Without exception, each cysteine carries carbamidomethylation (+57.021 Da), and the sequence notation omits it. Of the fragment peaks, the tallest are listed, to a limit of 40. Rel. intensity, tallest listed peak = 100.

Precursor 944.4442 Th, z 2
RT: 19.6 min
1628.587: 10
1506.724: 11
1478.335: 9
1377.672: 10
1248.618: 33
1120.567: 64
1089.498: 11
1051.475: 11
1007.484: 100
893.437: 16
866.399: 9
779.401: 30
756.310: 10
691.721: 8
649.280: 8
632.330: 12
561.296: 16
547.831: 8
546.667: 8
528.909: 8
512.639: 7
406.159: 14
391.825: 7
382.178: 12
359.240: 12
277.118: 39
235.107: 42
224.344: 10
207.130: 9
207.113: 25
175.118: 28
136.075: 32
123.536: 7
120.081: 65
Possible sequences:
* AYFEEQINNFASDALR [very strong, 99%]
Formula: C84H122N22O28
Explained intensity: 80%
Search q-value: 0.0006
Protein: Calcium-transporting ATPase PAT1 (patA, P54678)
Precursor neutral mass: 1886.874 Da
Stretches of unproven order: A1-Y2, S12-D13, A14-L15
Peak labels: 175.118 (y1), 359.240 (y3), 561.296 (y5), 632.330 (y6), 779.401 (y7), 893.437 (y8), 1007.484 (y9), 1120.567 (y10), 1248.618 (y11), 1377.672 (y12), 1506.724 (y13), 235.107 (b2), 382.178 (b3), 207.113 (a2), 277.118 (int(FE)), 406.159 (int(FEE)), 120.081 (imm. F), 136.075 (imm. Y)

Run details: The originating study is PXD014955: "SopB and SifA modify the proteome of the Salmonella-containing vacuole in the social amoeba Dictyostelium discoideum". Species listed for the study: Dictyostelium discoideum and Salmonella enterica subsp. enterica serovar Typhimurium str. 14028S. Recorded for this sample: fraction: gel slice 2. Proteolysis was carried out with trypsin. Fragmentation by HCD; spectra measured on Q Exactive.